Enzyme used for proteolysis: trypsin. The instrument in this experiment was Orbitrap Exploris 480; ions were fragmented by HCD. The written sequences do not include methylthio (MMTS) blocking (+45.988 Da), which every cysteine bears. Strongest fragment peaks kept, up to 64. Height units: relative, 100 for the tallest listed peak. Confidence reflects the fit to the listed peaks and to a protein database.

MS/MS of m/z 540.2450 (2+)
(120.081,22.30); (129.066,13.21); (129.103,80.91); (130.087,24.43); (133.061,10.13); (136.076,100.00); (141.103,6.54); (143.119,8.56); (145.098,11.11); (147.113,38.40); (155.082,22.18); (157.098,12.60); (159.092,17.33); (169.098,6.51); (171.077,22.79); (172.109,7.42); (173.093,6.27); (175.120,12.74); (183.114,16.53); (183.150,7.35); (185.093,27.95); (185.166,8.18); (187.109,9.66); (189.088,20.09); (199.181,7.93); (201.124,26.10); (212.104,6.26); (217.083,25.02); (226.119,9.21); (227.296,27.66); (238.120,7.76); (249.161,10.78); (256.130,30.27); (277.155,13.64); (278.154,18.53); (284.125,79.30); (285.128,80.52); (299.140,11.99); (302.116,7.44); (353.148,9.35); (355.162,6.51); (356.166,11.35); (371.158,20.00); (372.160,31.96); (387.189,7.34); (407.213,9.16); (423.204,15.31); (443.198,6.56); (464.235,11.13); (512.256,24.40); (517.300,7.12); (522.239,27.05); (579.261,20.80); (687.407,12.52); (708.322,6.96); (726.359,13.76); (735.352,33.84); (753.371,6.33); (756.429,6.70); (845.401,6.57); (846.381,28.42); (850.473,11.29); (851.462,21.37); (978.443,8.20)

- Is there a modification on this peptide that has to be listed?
  Nope.

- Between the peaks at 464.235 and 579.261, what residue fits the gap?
  The two peaks differ by 115.026; this matches aspartate (D), residue mass 115.027.

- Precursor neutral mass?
  1078.475 Da, i.e. (m/z − 1.00728) × 2.

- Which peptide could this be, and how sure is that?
  - TDQGVDWMK [confident]

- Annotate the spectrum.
  m/z 129.10: y1-H2O
m/z 130.09: y1-NH3
m/z 147.11: y1
m/z 159.09: immonium W
m/z 189.09: a2
m/z 217.08: b2
m/z 278.15: y2
m/z 423.20: y7-H2O++
m/z 464.24: y3
m/z 579.26: y4
m/z 735.35: y6
m/z 845.40: y7-H2O
m/z 846.38: y7-NH3
m/z 978.44: y8

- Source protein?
  Beta-glucosidase 26, peroxisomal (BGLU26, O64883), residues 346 to 354; number of other genes with the same peptide: 2.